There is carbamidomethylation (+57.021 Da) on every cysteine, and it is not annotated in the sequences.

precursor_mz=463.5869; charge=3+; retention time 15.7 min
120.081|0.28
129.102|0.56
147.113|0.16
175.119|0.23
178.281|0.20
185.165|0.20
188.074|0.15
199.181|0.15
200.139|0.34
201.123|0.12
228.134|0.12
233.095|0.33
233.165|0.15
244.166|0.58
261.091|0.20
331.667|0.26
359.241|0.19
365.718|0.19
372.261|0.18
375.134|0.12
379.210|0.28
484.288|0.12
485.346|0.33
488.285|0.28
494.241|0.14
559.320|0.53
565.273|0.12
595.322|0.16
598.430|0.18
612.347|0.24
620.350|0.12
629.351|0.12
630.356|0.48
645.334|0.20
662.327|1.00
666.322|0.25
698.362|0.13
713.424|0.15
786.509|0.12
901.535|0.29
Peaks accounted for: 129.102 (y1-18), 147.113 (y1), 233.095 (a2), 244.166 (y2), 261.091 (b2), 372.261 (y3), 375.134 (b3), 485.346 (y4), 598.430 (y5), 620.350 (y11-18(2+)), 629.351 (y11(2+)), 786.509 (y7), 901.535 (y8)
Best candidate: MENIDSTILKPK [0.99]
Mods: none
Theoretical neutral mass: 1387.7381 Da
Backbone bonds with an ion: 10 of 11
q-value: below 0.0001
Source protein: HORMA domain-containing protein 1 (Hormad1, Q9D5T7)
Residues: 234-245
Organism: Mus musculus
Neutral mass: 1387.739 Da
Probably mixed in: NKLQQLPADFGR, charge 3, m/z 462.92; its peaks: 175.119 (y1), 379.210 (y3), 484.288 (b4), 565.273 (y5), 612.347 (b5), 662.327 (y6)

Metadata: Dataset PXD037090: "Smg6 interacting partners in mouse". Organism(s): Mus musculus. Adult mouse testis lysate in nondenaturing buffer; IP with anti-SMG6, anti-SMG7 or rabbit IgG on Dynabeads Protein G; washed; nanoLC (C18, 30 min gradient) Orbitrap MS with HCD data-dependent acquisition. The peptides come from proteins digested with trypsin. The peptide ions were fragmented by HCD; the mass spectrometer was LTQ Orbitrap Elite.